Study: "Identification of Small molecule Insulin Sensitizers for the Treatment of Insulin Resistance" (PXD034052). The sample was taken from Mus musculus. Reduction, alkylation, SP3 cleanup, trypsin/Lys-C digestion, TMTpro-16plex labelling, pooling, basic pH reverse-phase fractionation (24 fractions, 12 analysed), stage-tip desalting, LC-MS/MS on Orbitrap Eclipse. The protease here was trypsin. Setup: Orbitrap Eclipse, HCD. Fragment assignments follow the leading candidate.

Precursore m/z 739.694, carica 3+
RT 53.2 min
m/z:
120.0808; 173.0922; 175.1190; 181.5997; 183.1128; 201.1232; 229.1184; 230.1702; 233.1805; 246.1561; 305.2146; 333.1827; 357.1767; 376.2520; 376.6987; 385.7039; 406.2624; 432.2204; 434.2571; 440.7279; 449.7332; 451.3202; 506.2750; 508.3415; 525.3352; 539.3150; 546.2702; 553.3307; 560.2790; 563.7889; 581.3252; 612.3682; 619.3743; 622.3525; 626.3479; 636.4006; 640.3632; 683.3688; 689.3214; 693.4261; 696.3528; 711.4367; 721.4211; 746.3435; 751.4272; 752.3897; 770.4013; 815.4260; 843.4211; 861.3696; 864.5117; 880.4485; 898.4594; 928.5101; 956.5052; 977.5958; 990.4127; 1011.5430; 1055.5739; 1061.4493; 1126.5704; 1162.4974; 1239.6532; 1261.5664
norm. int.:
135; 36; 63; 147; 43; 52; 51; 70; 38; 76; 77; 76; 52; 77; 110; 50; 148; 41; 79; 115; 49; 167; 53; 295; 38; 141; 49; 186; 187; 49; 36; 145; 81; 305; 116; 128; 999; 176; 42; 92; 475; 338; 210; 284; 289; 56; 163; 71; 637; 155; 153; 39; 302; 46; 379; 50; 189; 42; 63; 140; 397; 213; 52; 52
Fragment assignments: 175.1190 y1 +R, 246.1561 y2 +A, 432.2204 y4 +GE, 560.2790 y6 +GA, 689.3214 y7 +E, 746.3435 y8 +G, 861.3696 y9 +D, 990.4127 y10 +E, 1061.4493 y11 +A, 1162.4974 y12 +T, 1261.5664 y13 +V, 434.2571 b1 +(tmtpro)-E, 581.3252 b2 +F, 696.3528 b3 +D, 843.4211 b4 +F, 956.5052 b5 +L, 1055.5739 b6 +V, 406.2624 a1, 553.3307 a2, 815.4260 a4, 928.5101 a5, 120.0808 imm(F), 305.2146 intact tag
Best match: (tmtpro)-EFDFLVTAEDGEGAGEAR [firm, 99%]
Theoretical neutral mass: 2216.0558 Da | Matched intensity: 39% | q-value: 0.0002 | Protein: Striatin-3 (Strn3, Q9ERG2) | Location: 303-320 | Protein's organism: Mus musculus | Precursor neutral mass: 2216.060 Da | Order not fixed by the main ion series: G13-A14, G15-E16
Probably co-isolated: (tmtpro)-AYSGSQIDILIDQGK(tmtpro)/3 at m/z 739.42, with 451.3202 y1, 508.3415 y2, 539.3150 b2, 626.3479 b3, 636.4006 y3, 683.3688 b4, 751.4272 y4, 770.4013 b5, 864.5117 y5, 898.4594 b6, 977.5958 y6, 1011.5430 b7, 1126.5704 b8, 1239.6532 b9